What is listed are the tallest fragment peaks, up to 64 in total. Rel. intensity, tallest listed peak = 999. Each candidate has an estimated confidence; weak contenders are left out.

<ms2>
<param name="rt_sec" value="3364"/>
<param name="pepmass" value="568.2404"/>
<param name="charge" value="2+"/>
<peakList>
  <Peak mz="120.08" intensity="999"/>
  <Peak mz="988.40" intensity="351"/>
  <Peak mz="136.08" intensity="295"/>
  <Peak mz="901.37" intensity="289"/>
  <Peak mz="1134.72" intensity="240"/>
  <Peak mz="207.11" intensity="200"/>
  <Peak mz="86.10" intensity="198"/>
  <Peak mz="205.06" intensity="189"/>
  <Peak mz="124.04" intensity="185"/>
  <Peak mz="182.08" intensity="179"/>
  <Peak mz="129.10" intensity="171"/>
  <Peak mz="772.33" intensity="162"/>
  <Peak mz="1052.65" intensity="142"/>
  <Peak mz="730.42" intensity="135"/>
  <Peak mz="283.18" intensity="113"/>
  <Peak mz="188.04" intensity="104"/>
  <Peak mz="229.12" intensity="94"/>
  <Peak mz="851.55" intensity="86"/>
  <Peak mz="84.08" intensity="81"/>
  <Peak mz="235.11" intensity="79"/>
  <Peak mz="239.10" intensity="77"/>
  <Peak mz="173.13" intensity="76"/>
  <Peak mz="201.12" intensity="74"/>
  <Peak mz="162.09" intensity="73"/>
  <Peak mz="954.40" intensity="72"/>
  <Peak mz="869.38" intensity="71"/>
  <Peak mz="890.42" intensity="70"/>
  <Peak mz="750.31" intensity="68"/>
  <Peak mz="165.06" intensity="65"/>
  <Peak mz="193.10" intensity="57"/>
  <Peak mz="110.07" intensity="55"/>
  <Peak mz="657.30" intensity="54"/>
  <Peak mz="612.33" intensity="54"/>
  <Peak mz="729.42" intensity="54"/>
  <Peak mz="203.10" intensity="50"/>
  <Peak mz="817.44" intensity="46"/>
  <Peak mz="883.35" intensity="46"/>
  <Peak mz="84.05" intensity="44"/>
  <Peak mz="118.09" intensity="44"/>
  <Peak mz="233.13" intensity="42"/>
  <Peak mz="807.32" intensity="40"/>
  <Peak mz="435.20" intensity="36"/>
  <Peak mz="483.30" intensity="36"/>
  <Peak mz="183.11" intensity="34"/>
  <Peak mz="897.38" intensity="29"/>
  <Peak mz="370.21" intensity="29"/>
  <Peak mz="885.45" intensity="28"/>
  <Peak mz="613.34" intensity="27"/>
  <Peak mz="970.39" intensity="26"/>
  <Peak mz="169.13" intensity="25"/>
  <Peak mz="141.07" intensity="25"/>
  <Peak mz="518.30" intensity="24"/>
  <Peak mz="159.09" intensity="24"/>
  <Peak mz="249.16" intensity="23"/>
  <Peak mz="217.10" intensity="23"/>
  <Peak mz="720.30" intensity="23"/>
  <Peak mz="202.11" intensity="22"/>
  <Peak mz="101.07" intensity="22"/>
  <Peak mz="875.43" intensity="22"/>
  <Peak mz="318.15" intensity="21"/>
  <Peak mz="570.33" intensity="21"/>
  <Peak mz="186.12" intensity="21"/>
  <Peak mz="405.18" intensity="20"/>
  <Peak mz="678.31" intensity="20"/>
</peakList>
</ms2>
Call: FSEDRDFGY
Confidence in the match: 99%
PTMs: none
Elemental formula: C51H66N12O18
Theoretical neutral mass: 1134.4618 Da
Precursor mass error: +3.9 ppm
Matched intensity: 50%
Backbone bonds with an ion: 8 of 8
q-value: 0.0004
Observed mass: 1134.466 Da
Ions assigned:
  182.08 y1
  239.10 y2
  657.30 y5
  772.33 y6
  901.37 y7
  988.40 y8
  235.11 b2
  318.15 b5++
  750.31 b6
  897.38 b7
  954.40 b8
  970.39 y8-H2O
  217.10 b2-H2O
  207.11 a2
  869.38 a7
  84.05 immonium E-H2O
  120.08 immonium F
  136.08 immonium Y

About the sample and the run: Sample species: Homo sapiens. Recorded for this sample: extract: MHC class I immunoprecipitated peptides. Peptides analyzed as is, no protease digest. Instrument for these spectra: orbitrap.